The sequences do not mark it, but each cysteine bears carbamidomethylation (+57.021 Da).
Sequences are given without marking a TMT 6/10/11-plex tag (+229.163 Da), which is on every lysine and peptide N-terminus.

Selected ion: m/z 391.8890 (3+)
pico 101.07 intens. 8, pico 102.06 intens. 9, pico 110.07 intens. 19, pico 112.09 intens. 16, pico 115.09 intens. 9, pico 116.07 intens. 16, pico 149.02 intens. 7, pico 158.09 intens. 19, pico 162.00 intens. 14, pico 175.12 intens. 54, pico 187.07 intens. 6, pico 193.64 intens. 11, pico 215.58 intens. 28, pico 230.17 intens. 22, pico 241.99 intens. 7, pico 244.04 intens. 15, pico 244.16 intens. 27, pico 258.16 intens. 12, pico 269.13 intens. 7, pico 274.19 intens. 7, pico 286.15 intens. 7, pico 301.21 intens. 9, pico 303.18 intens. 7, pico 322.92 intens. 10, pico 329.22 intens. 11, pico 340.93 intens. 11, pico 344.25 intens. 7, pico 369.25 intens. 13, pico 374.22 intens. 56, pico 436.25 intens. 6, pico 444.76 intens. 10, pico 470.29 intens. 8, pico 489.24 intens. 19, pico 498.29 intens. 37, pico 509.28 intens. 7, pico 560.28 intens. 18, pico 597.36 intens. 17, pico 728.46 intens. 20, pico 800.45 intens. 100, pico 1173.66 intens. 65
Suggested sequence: REVADAQR
Confidence in the match: near certain, 99%
Modified residues: only the fixed ones | Molecular formula: C45[13C]4H85N16[15N]O16 | Theoretical neutral mass: 1172.6465 Da | Error: -1.1 ppm | Intensity explained: 65% | Cleavages seen: 7 of 7 | From protein: Cingulin (CGN, Q9P2M7) | Species: Homo sapiens | Residues whose order the peaks leave open: none
Explained peaks:
pico 101.07 intens. 8 Imm-Q, pico 102.06 intens. 9 Imm-E, pico 110.07 intens. 19 unknown, pico 112.09 intens. 16 Imm-R-NH3, pico 115.09 intens. 9 unknown, pico 116.07 intens. 16 unknown, pico 149.02 intens. 7 unknown, pico 158.09 intens. 19 y1-NH3, pico 162.00 intens. 14 unknown, pico 175.12 intens. 54 y1, pico 187.07 intens. 6 AD internal, pico 193.64 intens. 11 b1++, pico 215.58 intens. 28 unknown, pico 230.17 intens. 22 cleaved tag, pico 241.99 intens. 7 unknown, pico 244.04 intens. 15 unknown, pico 244.16 intens. 27 unknown, pico 258.16 intens. 12 b2++, pico 269.13 intens. 7 unknown, pico 274.19 intens. 7 unknown, pico 286.15 intens. 7 y2-NH3, pico 301.21 intens. 9 unknown, pico 303.18 intens. 7 y2, pico 322.92 intens. 10 unknown, pico 329.22 intens. 11 unknown, pico 340.93 intens. 11 unknown, pico 344.25 intens. 7 unknown, pico 369.25 intens. 13 unknown, pico 374.22 intens. 56 y3, pico 436.25 intens. 6 b6++, pico 444.76 intens. 10 unknown, pico 470.29 intens. 8 unknown, pico 489.24 intens. 19 y4, pico 498.29 intens. 37 b2-NH3, pico 509.28 intens. 7 unknown, pico 560.28 intens. 18 y5, pico 597.36 intens. 17 b3-NH3, pico 728.46 intens. 20 unknown, pico 800.45 intens. 100 b5, pico 1173.66 intens. 65 precursor

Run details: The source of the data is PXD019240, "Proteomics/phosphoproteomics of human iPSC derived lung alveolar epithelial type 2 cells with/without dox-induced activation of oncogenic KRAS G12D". The analysed material came from Homo sapiens. Enzyme: trypsin. Mass spectrometer: Q Exactive HF-X. Note that fragments of known charge are reported as if singly charged.